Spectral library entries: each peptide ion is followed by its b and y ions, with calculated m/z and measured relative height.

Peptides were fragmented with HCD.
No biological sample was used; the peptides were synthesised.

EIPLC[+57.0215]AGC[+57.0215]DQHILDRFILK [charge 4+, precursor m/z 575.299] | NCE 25
- 147.113 : 2 y1+
- 243.134 : 12 b2+
- 428.259 : 2 y10+++
- 538.952 : 4 y13+++
- 562.631 : 5 y14+++
- 615.975 : 17 y15+++
- 641.885 : 2 y10++
- 653.669 : 5 y16+++
- 686.020 : 100 y17+++
- 699.399 : 1 y11++
- 779.414 : 1 y12++
- 807.925 : 6 y13++
- 843.443 : 8 y14++
- 923.459 : 17 y15++
- 980.001 : 2 y16++

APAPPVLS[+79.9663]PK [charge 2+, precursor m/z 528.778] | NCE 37
- 147.113 : 28 y1+
- 169.097 : 100 b2+
- 240.134 : 22 b3+
- 244.166 : 35 y2+
- 337.187 : 3 b4+
- 360.688 : 16 y6++
- 409.215 : 70 y7++
- 411.164 : 5 y3+
- 524.248 : 2 y4+
- 720.369 : 36 y6+
- 817.422 : 40 y7+
- 888.459 : 13 y8+

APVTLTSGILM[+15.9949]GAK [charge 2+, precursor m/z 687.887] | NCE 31
- 147.113 : 5 y1+
- 169.097 : 68 b2+
- 218.150 : 2 y2+
- 268.166 : 32 b3+
- 275.171 : 12 y3+
- 369.213 : 34 b4+
- 422.207 : 16 y4+
- 482.297 : 13 b5+
- 535.291 : 17 y5+
- 583.345 : 5 b6+
- 648.375 : 6 y6+
- 652.368 : 18 y13++
- 670.377 : 3 b7+
- 705.396 : 28 y7+
- 727.398 : 1 b8+
- 792.428 : 48 y8+
- 840.483 : 2 b9+
- 893.476 : 100 y9+
- 1006.560 : 40 y10+
- 1107.608 : 75 y11+
- 1206.676 : 23 y12+

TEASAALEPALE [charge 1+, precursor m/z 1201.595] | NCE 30
- 148.060 : 3 y1+
- 231.098 : 13 b2+
- 261.145 : 27 y2+
- 302.135 : 19 b3+
- 332.182 : 6 y3+
- 389.167 : 7 b4+
- 429.234 : 100 y4+
- 460.204 : 14 b5+
- 531.241 : 26 b6+
- 558.277 : 8 y5+
- 644.325 : 24 b7+
- 773.368 : 14 b8+
- 1054.542 : 3 b11+

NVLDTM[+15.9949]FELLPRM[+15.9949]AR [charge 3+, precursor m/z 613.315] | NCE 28
- 175.119 : 1 y1+
- 214.119 : 28 b2+
- 327.203 : 6 b3+
- 436.760 : 2 y7++
- 574.816 : 5 y9++
- 648.334 : 4 y10++
- 698.857 : 18 y11++
- 756.371 : 42 y12++
- 812.913 : 100 y13++
- 862.447 : 1 y14++

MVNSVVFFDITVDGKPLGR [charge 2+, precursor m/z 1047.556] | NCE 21
- 442.277 : 100 y4+
- 627.394 : 100 y6+
- 1464.785 : 50 y13+
- 1563.853 : 50 y14+

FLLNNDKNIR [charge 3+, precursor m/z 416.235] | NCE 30
- 175.119 : 78 y1+
- 261.160 : 84 b2+
- 265.674 : 4 y4++
- 288.203 : 43 y2+
- 380.209 : 30 y6++
- 402.246 : 90 y3+
- 437.230 : 39 y7++
- 480.251 : 11 b8++
- 493.773 : 35 y8++
- 530.341 : 10 y4+
- 550.315 : 10 y9++
- 645.368 : 20 y5+
- 759.411 : 85 y6+
- 873.454 : 100 y7+
- 986.538 : 6 y8+

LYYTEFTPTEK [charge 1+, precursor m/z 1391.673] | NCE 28
- 276.155 : 3 y2+
- 277.155 : 5 b2+
- 377.203 : 3 y3+
- 440.218 : 4 b3+
- 474.256 : 100 y4+
- 575.304 : 31 y5+
- 670.308 : 5 b5+
- 722.372 : 19 y6+
- 817.377 : 9 b6+
- 851.415 : 8 y7+
- 918.424 : 12 b7+
- 952.462 : 10 y8+
- 1115.526 : 9 y9+